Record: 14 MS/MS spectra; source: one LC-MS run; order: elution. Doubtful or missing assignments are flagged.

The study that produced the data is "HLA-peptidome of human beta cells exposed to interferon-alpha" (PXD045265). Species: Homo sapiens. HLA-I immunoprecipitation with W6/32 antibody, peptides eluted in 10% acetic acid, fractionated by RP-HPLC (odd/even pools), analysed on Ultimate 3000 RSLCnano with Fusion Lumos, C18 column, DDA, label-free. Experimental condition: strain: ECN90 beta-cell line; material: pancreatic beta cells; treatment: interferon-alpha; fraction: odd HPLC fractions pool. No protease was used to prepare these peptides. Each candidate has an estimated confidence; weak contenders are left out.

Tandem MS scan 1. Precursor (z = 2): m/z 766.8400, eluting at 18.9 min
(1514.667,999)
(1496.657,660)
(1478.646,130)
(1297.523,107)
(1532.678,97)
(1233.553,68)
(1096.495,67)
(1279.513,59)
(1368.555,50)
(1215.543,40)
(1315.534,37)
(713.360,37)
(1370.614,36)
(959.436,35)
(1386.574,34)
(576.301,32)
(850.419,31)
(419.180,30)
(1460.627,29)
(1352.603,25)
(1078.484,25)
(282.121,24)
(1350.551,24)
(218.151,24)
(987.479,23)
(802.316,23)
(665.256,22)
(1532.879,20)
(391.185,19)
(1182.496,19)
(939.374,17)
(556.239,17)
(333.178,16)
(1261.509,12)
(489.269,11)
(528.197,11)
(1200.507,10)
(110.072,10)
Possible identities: no peptide assigned

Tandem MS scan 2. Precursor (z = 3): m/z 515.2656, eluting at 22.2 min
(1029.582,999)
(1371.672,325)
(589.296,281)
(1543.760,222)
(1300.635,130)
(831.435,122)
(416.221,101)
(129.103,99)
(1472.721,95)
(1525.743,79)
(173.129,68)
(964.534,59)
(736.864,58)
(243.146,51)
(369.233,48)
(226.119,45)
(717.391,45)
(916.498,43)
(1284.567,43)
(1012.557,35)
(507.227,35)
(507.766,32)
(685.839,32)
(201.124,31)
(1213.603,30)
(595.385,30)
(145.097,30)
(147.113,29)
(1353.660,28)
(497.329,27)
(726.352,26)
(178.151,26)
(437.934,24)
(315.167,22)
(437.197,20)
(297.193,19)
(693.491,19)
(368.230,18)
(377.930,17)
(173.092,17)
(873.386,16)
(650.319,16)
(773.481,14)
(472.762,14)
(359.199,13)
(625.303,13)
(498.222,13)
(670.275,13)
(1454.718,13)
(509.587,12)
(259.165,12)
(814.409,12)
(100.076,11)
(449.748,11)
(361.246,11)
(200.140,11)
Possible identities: none found

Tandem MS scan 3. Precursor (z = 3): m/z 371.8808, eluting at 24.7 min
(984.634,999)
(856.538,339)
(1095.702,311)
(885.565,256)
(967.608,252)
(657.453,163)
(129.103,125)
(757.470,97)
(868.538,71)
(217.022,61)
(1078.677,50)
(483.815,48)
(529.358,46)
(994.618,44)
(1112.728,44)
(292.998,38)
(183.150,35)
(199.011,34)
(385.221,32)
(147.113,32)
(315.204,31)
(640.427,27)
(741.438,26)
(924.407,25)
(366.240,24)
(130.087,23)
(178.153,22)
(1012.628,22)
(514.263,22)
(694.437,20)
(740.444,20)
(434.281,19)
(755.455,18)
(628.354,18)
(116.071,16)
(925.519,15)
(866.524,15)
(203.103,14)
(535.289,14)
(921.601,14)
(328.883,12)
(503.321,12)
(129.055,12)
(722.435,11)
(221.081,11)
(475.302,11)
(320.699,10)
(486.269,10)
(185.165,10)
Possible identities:
#1 RVEEPLKDK 60%
Ion assignments: y1-H2O 129.103; y1-NH3 130.087; y1 147.113; b3 385.221; a4 486.269; y4 503.321; b4 514.263

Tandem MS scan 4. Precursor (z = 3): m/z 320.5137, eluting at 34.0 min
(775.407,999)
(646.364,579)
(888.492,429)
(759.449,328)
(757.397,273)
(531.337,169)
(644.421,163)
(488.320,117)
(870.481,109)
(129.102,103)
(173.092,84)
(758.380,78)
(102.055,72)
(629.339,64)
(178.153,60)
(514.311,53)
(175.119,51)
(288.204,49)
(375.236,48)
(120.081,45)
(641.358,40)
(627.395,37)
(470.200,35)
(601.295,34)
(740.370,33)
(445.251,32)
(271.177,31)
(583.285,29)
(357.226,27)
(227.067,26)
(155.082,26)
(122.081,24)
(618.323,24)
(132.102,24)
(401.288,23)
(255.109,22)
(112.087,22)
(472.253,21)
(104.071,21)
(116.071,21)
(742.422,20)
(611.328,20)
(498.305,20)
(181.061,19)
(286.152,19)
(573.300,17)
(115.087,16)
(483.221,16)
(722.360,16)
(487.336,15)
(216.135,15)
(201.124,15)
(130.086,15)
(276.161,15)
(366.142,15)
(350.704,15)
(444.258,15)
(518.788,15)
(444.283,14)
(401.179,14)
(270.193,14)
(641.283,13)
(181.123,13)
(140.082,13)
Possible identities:
#1 AEDRSLRI 99%
Ion assignments: immonium E 102.055; immonium R-NH3 112.087; y1 132.102; a2 173.092; y2-H2O 270.193; y2-NH3 271.177; y2 288.204; internal RSL 357.226; internal EDR 401.179; y3 401.288; internal DRSL 472.253; y4 488.320; y5-NH3 627.395; y5 644.421; y6-NH3 742.422; y6 759.449; y7-H2O 870.481; y7 888.492

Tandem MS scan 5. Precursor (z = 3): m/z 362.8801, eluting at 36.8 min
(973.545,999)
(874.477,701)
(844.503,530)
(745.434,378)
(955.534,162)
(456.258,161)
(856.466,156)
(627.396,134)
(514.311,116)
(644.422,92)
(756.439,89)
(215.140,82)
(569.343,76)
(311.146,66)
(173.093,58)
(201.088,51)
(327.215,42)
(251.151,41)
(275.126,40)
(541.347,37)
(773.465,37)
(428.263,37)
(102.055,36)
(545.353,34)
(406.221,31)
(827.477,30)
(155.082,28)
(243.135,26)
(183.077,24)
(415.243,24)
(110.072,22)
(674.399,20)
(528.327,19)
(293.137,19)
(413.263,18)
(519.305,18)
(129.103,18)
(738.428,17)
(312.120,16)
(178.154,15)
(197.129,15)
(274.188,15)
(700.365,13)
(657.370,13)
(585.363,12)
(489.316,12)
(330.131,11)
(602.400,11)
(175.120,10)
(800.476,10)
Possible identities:
#1 IEAELTRRV 98%
Ion assignments: immonium E 102.055; internal EA-CO 173.093; internal EA-H2O 183.077; internal EA 201.088; a2 215.140; b2 243.135; y2 274.188; internal EAE-H2O 312.120; internal EAE 330.131; y3-NH3 413.263; y4-NH3 514.311; y5-NH3 627.396; y5 644.422; y6-NH3 756.439; y6 773.465; y7-NH3 827.477; y7 844.503; y8-H2O 955.534; y8 973.545

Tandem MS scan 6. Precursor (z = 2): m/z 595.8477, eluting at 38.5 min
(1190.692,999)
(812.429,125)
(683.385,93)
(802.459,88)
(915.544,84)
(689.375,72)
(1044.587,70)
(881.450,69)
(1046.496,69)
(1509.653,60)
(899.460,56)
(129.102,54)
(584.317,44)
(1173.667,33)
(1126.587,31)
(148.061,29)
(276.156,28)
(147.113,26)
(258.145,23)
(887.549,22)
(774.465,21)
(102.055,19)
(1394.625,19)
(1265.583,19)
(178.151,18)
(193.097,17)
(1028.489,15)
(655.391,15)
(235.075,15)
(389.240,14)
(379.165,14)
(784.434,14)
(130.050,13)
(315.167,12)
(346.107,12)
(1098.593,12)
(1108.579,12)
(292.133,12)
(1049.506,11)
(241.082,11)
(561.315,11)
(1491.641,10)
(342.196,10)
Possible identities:
#1 RLYQQIIEK 95%
Ion assignments: immonium E 102.055; y1-H2O 129.102; y1 147.113; y2-H2O 258.145; y2 276.156; y3 389.240; b4 561.315; b5 689.375; a6 774.465; b6 802.459; a7 887.549; b7 915.544; b8 1044.587; precursor 1190.692

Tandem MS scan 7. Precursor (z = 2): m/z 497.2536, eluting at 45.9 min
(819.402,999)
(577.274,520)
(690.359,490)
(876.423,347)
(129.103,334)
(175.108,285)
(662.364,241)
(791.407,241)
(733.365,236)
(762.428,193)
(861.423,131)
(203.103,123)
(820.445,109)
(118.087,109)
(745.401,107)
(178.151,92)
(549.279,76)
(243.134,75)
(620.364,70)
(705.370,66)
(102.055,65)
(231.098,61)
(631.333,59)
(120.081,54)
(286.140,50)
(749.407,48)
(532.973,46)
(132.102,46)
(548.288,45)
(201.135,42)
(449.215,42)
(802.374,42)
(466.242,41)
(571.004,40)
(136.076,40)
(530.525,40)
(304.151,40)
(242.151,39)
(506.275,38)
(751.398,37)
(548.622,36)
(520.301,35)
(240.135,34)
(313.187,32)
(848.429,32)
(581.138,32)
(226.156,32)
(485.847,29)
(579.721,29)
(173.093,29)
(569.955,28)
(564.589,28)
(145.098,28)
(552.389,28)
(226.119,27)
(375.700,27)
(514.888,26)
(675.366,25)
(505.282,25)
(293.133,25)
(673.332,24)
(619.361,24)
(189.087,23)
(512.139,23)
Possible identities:
#1 REYQLEGV 90%
Ion assignments: immonium E 102.055; y1 118.087; immonium Y 136.076; y2 175.108; internal QL 242.151; internal LE 243.134; y3-H2O 286.140; y3 304.151; b3 449.215; a4 549.279; b4 577.274; a5 662.364; b5-NH3 673.332; b5 690.359; a6 791.407; b6-NH3 802.374; b6 819.402; a7 848.429; b7 876.423

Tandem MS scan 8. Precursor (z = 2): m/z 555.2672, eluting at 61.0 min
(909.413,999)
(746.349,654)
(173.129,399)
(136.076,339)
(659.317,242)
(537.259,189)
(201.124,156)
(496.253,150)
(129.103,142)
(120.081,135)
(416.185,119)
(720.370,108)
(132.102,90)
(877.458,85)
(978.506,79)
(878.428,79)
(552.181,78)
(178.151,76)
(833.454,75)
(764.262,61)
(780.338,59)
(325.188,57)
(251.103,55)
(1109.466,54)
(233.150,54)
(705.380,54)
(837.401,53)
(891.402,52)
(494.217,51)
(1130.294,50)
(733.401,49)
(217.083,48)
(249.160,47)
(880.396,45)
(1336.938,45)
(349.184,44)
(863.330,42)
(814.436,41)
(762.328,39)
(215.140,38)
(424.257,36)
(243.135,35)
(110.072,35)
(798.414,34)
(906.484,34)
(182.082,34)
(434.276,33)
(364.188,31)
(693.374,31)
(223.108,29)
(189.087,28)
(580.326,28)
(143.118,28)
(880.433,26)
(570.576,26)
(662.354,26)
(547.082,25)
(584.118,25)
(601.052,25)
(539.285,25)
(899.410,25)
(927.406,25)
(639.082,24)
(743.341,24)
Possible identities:
#1 SLYSYFSSR 95%
Ion assignments: immonium F 120.081; immonium Y 136.076; a2 173.129; b2 201.124; internal YS-CO 223.108; internal YS 251.103; y3 349.184; b3 364.188; y4 496.253; y5 659.317; b6-H2O 743.341; y6 746.349; y7-H2O 891.402; y7 909.413

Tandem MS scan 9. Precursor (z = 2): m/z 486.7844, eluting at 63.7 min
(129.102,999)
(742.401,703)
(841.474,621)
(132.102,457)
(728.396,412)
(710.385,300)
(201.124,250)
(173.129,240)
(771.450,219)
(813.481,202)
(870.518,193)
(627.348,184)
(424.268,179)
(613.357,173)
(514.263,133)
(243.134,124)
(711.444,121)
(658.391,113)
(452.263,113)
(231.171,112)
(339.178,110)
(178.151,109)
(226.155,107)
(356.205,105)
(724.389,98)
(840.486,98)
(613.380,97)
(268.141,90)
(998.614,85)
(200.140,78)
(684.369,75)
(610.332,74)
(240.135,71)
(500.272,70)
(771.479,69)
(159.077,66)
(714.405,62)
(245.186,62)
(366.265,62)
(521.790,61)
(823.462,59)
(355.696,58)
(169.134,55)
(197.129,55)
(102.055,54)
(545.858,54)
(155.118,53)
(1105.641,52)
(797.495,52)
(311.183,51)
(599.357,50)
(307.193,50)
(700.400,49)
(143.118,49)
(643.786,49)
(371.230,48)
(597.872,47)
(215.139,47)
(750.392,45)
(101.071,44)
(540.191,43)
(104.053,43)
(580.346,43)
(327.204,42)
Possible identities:
#1 KELELEVL 35%
#2 KELELEVI 35%
#3 LEKEIEVL 15%
#4 LEKELDIL 5%
Ion assignments (top candidate): immonium E 102.055; y1 132.102; y2 231.171; b2-H2O 240.135; b3 371.230; b4 500.272; b5 613.357; a6 714.405; b6-H2O 724.389; b6 742.401; b7-H2O 823.462; b7 841.474

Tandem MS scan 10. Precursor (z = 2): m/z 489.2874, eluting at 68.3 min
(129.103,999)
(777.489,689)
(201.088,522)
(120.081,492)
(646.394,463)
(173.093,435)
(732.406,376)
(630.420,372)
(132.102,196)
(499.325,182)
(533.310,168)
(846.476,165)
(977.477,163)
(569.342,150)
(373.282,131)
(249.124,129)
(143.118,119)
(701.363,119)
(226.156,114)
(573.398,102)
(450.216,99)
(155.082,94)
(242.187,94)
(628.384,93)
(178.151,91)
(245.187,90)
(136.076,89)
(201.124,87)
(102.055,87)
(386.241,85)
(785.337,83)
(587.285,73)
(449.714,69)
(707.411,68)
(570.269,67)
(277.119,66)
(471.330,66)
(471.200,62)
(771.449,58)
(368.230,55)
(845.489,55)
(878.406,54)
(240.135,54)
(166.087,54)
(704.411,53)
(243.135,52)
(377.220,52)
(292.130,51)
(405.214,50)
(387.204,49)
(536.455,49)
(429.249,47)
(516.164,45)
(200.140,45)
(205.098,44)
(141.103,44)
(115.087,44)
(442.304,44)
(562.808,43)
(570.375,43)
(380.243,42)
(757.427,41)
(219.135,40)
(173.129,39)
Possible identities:
#1 AEFSVAKIL 90%
Ion assignments: immonium E 102.055; immonium F 120.081; y1 132.102; a2 173.093; b2 201.088; y2 245.187; y3 373.282; y7-H2O^2 380.243; internal SVAK 386.241; internal FSVA 405.214; b6-H2O 587.285; y6 630.420; y7 777.489; b8 846.476

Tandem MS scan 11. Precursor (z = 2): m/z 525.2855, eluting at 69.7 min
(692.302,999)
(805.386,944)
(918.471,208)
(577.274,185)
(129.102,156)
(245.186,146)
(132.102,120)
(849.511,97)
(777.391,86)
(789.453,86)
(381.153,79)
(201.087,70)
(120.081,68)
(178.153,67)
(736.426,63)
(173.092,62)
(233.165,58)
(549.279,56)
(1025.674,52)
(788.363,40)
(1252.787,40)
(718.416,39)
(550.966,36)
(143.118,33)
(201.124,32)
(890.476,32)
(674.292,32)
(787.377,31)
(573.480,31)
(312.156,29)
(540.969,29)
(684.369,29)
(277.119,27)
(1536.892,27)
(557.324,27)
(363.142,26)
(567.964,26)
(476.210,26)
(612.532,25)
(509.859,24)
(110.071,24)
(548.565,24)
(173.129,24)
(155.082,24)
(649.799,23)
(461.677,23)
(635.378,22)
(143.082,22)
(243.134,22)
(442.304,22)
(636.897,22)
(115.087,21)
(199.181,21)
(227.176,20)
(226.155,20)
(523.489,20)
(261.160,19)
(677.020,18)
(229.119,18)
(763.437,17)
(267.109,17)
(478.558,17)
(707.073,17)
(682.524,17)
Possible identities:
#1 HENPVDILI 95%
Ion assignments: immonium H 110.071; y1 132.102; internal DI-CO 201.124; y2-H2O 227.176; internal DI 229.119; y2 245.186; b2 267.109; internal PVD 312.156; b3-H2O 363.142; b3 381.153; a5 549.279; b5 577.274; b6-H2O 674.292; b6 692.302; a7 777.391; b7-H2O 787.377; b7-NH3 788.363; b7 805.386; a8 890.476; b8 918.471
Likely interfering peptide: AELTKVFEI/2 at m/z 525.30, with b2 201.087; y5 635.378; y6 736.426; b7 789.453; y7 849.511

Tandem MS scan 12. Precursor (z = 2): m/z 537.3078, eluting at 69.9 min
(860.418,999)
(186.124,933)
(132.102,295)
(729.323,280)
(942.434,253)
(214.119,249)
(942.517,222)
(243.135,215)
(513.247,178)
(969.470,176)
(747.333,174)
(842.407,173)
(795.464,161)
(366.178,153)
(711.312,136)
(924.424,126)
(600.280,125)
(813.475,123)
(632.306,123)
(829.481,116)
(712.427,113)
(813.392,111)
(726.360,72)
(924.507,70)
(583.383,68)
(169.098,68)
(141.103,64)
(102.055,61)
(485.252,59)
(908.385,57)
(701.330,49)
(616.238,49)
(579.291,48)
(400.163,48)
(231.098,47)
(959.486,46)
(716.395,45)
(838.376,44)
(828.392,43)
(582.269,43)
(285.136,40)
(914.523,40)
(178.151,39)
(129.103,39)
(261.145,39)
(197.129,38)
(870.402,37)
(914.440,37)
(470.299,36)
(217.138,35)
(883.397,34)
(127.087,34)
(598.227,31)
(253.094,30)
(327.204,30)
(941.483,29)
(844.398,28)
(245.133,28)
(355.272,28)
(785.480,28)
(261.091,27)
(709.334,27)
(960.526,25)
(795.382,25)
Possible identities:
#1 KILDLETEL 90%
#2 LIDKLETEL 5%
Ion assignments (top candidate): immonium E 102.055; y1 132.102; y2-H2O 243.135; y2 261.145; b3 355.272; b4 470.299; b5 583.383; b6 712.427; a7 785.480; b7-H2O 795.464; b7 813.475; a8 914.523; b8-H2O 924.507; b8 942.517
Likely interfering peptide: NVLDHFSEL/2 at m/z 537.27, with b2 214.119; b3 327.204; b5 579.291; y5 632.306; b6 726.360; y6 747.333; b7 813.392; y7 860.418; b8 942.434; y8 959.486

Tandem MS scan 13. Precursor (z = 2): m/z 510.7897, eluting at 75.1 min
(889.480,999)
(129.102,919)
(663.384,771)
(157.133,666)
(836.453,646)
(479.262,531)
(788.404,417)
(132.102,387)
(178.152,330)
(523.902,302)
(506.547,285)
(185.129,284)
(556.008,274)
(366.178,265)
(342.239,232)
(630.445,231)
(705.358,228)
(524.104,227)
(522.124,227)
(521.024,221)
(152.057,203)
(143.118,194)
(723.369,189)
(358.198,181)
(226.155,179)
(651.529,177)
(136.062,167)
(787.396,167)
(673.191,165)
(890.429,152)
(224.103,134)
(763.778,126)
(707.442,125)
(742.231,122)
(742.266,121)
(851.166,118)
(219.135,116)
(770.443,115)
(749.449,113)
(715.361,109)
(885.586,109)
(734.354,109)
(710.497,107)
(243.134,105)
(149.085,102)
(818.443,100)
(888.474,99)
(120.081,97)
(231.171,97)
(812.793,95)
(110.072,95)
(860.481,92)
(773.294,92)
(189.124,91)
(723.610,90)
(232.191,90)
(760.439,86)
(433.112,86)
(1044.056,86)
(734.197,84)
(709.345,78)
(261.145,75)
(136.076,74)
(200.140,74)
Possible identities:
#1 ALIDHLPEI 90%
Ion assignments: immonium H 110.072; y1 132.102; a2 157.133; b2 185.129; y2-H2O 243.134; y2 261.145; y3 358.198; internal IDH 366.178; internal LIDH 479.262; b6 663.384; y6-H2O 705.358; y6 723.369; b7 760.439; y7-H2O 818.443; y7 836.453; b8 889.480

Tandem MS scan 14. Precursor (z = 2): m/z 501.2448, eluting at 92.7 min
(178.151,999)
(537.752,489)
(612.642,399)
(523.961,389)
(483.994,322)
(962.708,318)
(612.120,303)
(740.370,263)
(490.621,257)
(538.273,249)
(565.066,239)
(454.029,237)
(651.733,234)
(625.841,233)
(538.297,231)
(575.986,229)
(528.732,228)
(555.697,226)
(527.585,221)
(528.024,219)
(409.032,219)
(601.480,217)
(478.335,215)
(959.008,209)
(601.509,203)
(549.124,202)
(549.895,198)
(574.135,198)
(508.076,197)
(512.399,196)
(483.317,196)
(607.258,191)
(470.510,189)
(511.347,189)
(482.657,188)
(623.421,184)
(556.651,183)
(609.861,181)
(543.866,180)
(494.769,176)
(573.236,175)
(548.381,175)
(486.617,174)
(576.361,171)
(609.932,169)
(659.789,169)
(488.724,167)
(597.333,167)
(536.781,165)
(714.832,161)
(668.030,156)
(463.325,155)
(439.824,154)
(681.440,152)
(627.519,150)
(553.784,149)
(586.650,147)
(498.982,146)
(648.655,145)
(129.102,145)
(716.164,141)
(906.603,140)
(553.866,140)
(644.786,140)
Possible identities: none found